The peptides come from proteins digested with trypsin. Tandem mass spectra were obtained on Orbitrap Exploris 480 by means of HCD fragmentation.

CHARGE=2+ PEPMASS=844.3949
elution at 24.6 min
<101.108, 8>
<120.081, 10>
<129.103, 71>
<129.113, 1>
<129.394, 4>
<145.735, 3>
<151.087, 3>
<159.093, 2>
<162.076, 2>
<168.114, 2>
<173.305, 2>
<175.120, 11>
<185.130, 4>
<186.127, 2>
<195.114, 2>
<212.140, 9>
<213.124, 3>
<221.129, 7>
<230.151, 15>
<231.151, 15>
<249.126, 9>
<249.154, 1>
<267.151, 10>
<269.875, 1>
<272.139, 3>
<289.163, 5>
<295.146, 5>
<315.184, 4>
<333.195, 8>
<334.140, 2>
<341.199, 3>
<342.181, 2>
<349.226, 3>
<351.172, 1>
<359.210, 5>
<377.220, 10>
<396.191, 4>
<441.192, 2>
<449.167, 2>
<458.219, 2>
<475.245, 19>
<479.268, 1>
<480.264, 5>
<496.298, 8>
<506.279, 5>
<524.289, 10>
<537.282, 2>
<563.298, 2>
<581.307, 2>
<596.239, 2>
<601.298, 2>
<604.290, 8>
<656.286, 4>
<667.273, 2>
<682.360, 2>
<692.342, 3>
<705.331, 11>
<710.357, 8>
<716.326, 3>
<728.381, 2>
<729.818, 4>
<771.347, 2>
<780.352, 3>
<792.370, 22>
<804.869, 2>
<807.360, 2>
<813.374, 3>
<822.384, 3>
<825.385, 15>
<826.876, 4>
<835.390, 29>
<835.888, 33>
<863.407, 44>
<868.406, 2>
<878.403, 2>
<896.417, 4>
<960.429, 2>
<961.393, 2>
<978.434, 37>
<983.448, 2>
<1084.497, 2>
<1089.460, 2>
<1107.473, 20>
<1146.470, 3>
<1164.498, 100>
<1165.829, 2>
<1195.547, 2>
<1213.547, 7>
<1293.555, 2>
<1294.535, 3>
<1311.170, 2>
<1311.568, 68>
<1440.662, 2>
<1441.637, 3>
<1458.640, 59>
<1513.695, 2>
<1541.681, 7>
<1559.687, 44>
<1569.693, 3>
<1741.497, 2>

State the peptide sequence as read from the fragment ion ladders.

The precursor at m/z 844.3949 with charge 2+ has a neutral mass of 1686.775 Da.

y series, reading in from the C-terminus, initial value water plus a proton (19.018):
y1 175.120: +156.102 = R
y2 289.163: +114.043 = N
y3 475.245: +186.082 = W
y4 604.290: +129.045 = E
y5 705.331: +101.041 = T
y6 792.370: +87.039 = S
y7 863.407: +71.037 = A
y8 978.434: +115.027 = D
y9 1107.473: +129.039 = E
y10 1164.498: +57.025 = G
y11 1311.568: +147.070 = F
y12 1458.640: +147.072 = F
y13 1559.687: +101.047 = T
The last y ion falls 128.10 short of MH+, which corresponds to K

Beginning at a proton (1.007), read the b ions from the N-terminus:
b2 230.151: +229.144 = a mass that would fit K + T
b3 377.220: +147.069 = F
b4 524.289: +147.069 = F
b5 581.307: +57.018 = G
b6 710.357: +129.050 = E
b7 825.385: +115.028 = D
b8 896.417: +71.032 = A
b9 983.448: +87.031 = S
b10 1084.497: +101.049 = T
b11 1213.547: +129.050 = E
Difference between MH+ less water and the last b ion: 456.22 = a gap, left open

Answer: the peptide is KTFFGEDASTEWNR, with calculated mass 1686.764 Da.

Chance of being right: 0.99
Peak identities: 101.11 a1, 120.08 imm. F, 129.11 imm. R, 159.09 imm. W, 175.12 y1, 212.14 b2-H2O, 213.12 b2-NH3, 221.13 internal-TF-CO, 230.15 b2, 249.13 internal-TF, 267.15 internal-FF-CO, 272.14 y2-NH3, 289.16 y2, 295.15 internal-FF, 334.14 internal-FGE, 349.23 a3, 359.21 b3-H2O, 377.22 b3, 396.19 internal-TFF, 449.17 internal-FGED, 458.22 y3-NH3, 475.25 y3, 496.30 a4, 506.28 b4-H2O, 524.29 b4, 563.30 b5-H2O, 581.31 b5, 604.29 y4, 656.29 y11 2+, 682.36 a6, 692.34 b6-H2O, 705.33 y5, 710.36 b6, 729.82 y12 2+, 771.35 y13-H2O 2+, 780.35 y13 2+, 792.37 y6, 807.36 b7-H2O, 825.39 b7, 835.39 precursor-H2O 2+, 835.89 precursor-NH3 2+, 863.41 y7, 878.40 b8-H2O, 896.42 b8, 960.43 y8-H2O, 961.39 y8-NH3, 978.43 y8, 983.45 b9, 1084.50 b10, 1089.46 y9-H2O, 1107.47 y9, 1146.47 y10-H2O, 1164.50 y10, 1195.55 b11-H2O, 1213.55 b11, 1293.56 y11-H2O, 1294.54 y11-NH3, 1311.57 y11, 1458.64 y12, 1541.68 y13-H2O, 1559.69 y13